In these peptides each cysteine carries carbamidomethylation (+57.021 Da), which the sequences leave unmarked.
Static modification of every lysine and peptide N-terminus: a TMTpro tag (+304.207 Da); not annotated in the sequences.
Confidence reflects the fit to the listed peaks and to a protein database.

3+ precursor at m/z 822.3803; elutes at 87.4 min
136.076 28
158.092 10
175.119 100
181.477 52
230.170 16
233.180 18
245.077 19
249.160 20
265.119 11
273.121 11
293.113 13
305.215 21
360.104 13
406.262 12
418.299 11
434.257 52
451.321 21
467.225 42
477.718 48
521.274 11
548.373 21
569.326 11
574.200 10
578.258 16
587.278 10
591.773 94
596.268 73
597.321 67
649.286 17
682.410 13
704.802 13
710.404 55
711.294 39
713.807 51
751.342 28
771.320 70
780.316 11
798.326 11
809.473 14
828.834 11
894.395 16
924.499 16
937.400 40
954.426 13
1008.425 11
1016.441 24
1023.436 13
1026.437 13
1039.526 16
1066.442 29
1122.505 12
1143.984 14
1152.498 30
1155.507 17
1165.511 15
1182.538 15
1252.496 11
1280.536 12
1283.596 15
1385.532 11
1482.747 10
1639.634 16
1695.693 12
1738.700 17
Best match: EYIVDDEDVESRDEYER (prob. 0.99)
PTMs: only the fixed ones; Molecular formula: C98[13C]7H158N24[15N]2O42; Error: -0.5 ppm; Order taken from the database: V9-E10, S11-R12, Y15-E16
Annotation: 175.12 -> y1 | 467.23 -> y3 | 596.27 -> y4 | 711.29 -> y5 | 954.43 -> y7 | 477.72 -> y7(2+) | 1182.54 -> y9 | 591.77 -> y9(2+) | 649.29 -> y10(2+) | 713.81 -> y11(2+) | 771.32 -> y12(2+) | 828.83 -> y13(2+) | 1016.44 -> y16(2+) | 434.26 -> b1 | 597.32 -> b2 | 710.40 -> b3 | 809.47 -> b4 | 924.50 -> b5 | 1039.53 -> b6 | 1283.60 -> b8 | 158.09 -> y1-NH3 | 578.26 -> y4-H2O | 937.40 -> y7-NH3 | 1066.44 -> y8-NH3 | 1165.51 -> y9-NH3 | 1280.54 -> y10-NH3 | 704.80 -> y11-H2O(2+) | 1639.63 -> y13-NH3 | 1738.70 -> y14-NH3 | 406.26 -> a1 | 569.33 -> a2 | 682.41 -> a3 | 245.08 -> internal DE | 265.12 -> internal EY-CO | 293.11 -> internal EY | 360.10 -> internal DDE | 136.08 -> Imm-Y | 305.22 -> intact tag

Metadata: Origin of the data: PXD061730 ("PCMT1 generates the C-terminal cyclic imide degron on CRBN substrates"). The study covers Homo sapiens and Mus musculus. Conditions of this sample: run type: fraction series; material: hippocampus; tmt channels: wild type and Crbn knockout mice (4 each); fraction: 14. The digesting enzyme was trypsin. MS2 spectra: HCD, acquired on Orbitrap Eclipse.